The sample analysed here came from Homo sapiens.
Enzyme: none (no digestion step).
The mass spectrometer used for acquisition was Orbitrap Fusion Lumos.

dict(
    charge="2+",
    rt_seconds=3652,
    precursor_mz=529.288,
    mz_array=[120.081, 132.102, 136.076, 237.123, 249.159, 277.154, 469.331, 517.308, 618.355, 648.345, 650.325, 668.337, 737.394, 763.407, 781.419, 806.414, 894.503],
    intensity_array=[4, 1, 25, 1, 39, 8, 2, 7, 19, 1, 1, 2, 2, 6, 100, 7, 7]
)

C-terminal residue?
L/I, that is, leucine or isoleucine.

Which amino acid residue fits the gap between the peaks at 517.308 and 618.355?
Here the gap is 101.047, a match for threonine (T) with its residue mass of 101.048.

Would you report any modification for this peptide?
No, there is none to report.

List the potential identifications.
YIYTGRATL (prob. 0.99)

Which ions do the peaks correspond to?
132.102: y1
136.076: Imm-Y
249.159: a2
277.154: b2
517.308: y5
618.355: y6
763.407: y7-H2O
781.419: y7
894.503: y8

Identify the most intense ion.
Peak at m/z 781.419, assigned y7: the last 7 residues (YTGRATL), charge 1+.

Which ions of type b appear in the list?
b2.